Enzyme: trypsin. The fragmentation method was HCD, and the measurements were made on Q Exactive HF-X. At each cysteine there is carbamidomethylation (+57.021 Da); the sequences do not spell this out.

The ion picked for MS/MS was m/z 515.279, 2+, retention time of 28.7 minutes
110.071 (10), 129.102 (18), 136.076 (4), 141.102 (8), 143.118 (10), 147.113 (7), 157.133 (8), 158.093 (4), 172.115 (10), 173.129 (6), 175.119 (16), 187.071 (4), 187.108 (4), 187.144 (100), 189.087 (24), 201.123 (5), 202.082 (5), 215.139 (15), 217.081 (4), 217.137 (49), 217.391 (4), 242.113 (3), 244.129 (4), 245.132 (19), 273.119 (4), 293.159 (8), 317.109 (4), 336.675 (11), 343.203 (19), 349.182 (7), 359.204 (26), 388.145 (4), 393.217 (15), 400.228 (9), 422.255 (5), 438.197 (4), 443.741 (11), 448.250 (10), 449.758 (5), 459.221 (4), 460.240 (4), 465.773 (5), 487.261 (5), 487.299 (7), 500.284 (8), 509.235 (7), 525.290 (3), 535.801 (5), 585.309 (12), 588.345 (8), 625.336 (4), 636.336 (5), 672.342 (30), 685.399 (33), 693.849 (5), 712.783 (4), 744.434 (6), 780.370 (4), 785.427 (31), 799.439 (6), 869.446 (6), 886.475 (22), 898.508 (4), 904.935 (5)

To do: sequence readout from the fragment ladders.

Precursor: m/z 515.279; charge: 2+; neutral mass: 1028.543 Da.

y ladder as read from the C-terminus, with water plus a proton (19.018) as the base:
y1 175.119: +156.101 = R
y3 349.182: +174.063 = tentatively S + S
y4 448.250: +99.068 = V
y5 585.309: +137.059 = H
y6 672.342: +87.033 = S
y7 785.427: +113.085 = L/I
y8 898.508: +113.081 = L/I
From the end of the y ladder to the whole peptide (MH+): 131.04 = M

Putting the steps together: MLLSHV[gap 174.063]R. This is not a full sequence. L stands for leucine or isoleucine, which have the same mass.

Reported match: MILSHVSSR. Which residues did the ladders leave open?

SS accounts for the 174.063 gap (calc. 174.064).
The whole peptide comes to 1028.544 Da, against 1028.543 measured.

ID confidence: very strong
Annotated peaks: 217.14 [a2], 785.43 [y7], 672.34 [y6], 245.13 [b2], 175.12 [y1], 393.22 [y7^2+], 585.31 [y5], 336.68 [y6^2+], 110.07 [Imm-H], 448.25 [y4], 293.16 [y5^2+], 349.18 [y3], 449.76 [y8^2+], 898.51 [y8], 158.09 [y1-NH3]